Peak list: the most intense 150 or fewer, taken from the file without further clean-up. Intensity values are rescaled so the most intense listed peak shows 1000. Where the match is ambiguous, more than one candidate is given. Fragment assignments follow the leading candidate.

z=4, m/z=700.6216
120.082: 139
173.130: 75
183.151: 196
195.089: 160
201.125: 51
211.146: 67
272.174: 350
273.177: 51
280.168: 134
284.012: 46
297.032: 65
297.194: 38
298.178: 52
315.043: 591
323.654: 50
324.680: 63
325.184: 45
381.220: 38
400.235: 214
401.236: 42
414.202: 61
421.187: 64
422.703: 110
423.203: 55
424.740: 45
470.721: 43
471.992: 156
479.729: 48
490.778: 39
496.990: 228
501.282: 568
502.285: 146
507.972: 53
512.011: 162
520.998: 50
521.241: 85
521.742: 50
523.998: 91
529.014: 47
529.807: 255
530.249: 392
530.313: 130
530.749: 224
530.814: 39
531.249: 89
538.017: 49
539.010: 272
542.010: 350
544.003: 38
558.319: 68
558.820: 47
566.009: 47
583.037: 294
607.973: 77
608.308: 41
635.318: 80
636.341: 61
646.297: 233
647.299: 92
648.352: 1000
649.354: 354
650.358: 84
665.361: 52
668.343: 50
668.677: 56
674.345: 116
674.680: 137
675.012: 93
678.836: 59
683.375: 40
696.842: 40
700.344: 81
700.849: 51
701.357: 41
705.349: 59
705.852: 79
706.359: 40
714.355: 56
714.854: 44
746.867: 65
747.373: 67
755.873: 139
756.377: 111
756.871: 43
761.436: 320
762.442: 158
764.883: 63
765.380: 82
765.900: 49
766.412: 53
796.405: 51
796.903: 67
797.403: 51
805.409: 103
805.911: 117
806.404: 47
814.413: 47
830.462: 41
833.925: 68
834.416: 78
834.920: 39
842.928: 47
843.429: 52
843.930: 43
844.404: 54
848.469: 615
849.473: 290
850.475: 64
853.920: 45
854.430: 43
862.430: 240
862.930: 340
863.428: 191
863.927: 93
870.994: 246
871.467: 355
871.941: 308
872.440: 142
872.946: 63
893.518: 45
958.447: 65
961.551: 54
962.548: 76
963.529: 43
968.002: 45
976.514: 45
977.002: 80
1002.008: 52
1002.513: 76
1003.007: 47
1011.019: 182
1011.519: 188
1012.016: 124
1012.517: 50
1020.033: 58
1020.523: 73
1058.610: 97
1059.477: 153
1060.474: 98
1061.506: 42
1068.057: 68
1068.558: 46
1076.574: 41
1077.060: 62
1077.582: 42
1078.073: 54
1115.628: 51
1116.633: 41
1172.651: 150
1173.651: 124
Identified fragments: 272.174 = y_2 +PR | 400.235 = y_3 +Q | 501.282 = y_4 +T | 648.352 = y_5 +F | 324.680 = y_5²⁺ | 761.436 = y_6 +L | 381.220 = y_6²⁺ | 848.469 = y_7 +S | 424.740 = y_7²⁺ | 961.551 = y_8 +I | 1058.610 = y_9 +P | 529.807 = y_9²⁺ | 1115.628 = y_10 +G | 558.319 = y_10²⁺ | 1172.651 = y_11 +G | 870.994 = y_17²⁺ | 1077.582 = y_21²⁺ | 195.089 = b_2 +GH | 421.187 = b_4 +PE | 646.297 = b_6 +PQ | 323.654 = b_6²⁺ | 844.404 = b_8 +PT | 422.703 = b_8²⁺ | 958.447 = b_9 +N | 479.729 = b_9²⁺ | 530.249 = b_10²⁺ +T | 635.318 = b_12²⁺ +PL | 678.836 = b_13²⁺ +S | 714.355 = b_14²⁺ +A | 764.883 = b_15²⁺ +T | 814.413 = b_16²⁺ +V | 842.928 = b_17²⁺ +G | 976.514 = b_20²⁺ +GPI | 1020.033 = b_21²⁺ +S | 1076.574 = b_22²⁺ +L | 830.462 = y_7-H2O | 470.721 = b_9-H2O²⁺ | 521.241 = b_10-H2O²⁺ | 705.349 = b_14-H2O²⁺ | 755.873 = b_15-H2O²⁺ | 805.409 = b_16-H2O²⁺ | 805.911 = b_16-NH3²⁺ | 833.925 = b_17-H2O²⁺ | 834.416 = b_17-NH3²⁺ | 862.430 = b_18-H2O²⁺ | 862.930 = b_18-NH3²⁺ | 968.002 = b_20-NH3²⁺ | 1011.019 = b_21-H2O²⁺ | 1068.057 = b_22-NH3²⁺ | 173.130 = internal LS-CO | 183.151 = internal PL-CO | 201.125 = internal LS | 211.146 = internal PL | 280.168 = internal PLS-H2O | 298.178 = internal PLS | 414.202 = internal PTNT | 120.082 = immonium F | 273.177 = y_2 iso1 | 325.184 = y_5²⁺ iso1 | 401.236 = y_3 iso1 | 423.203 = b_8²⁺ iso1 | 502.285 = y_4 iso1 | 521.742 = b_10-H2O²⁺ iso1 | 530.313 = y_9²⁺ iso1 | 530.749 = b_10²⁺ iso1 | 530.814 = y_9²⁺ iso2 | 531.249 = b_10²⁺ iso2 | 558.820 = y_10²⁺ iso1 | 647.299 = b_6 iso1 | 649.354 = y_5 iso1 | 650.358 = y_5 iso2 | 705.852 = b_14-H2O²⁺ iso1 | 706.359 = b_14-H2O²⁺ iso2 | 714.854 = b_14²⁺ iso1 | 756.377 = b_15-H2O²⁺ iso1 | 762.442 = y_6 iso1 | 765.380 = b_15²⁺ iso1 | 834.920 = b_17-NH3²⁺ iso1 | 843.429 = b_17²⁺ iso1 | 843.930 = b_17²⁺ iso2 | 849.473 = y_7 iso1 | 850.475 = y_7 iso2 | 863.428 = b_18-NH3²⁺ iso1 | 863.927 = b_18-NH3²⁺ iso2 | 1011.519 = b_21-H2O²⁺ iso1 | 1012.016 = b_21-H2O²⁺ iso2 | 1012.517 = b_21-H2O²⁺ iso3 | 1068.558 = b_22-NH3²⁺ iso1 | 1116.633 = y_10 iso1 | 1173.651 = y_11 iso1
Possible sequences:
#1 GHPEPQPTNTPLSATVGGPISLFTQPR | 99%
Modified residues: none
Explained intensity: 66%
Protein: Putative uncharacterized protein LINC02908 (LINC02908, Q6ZV77)
Protein positions: 5-31
Protein's organism: Homo sapiens
Observed mass: 2798.457 Da

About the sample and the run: Sample organism: Homo sapiens. Digestion enzyme: trypsin. Fragmentation method: HCD.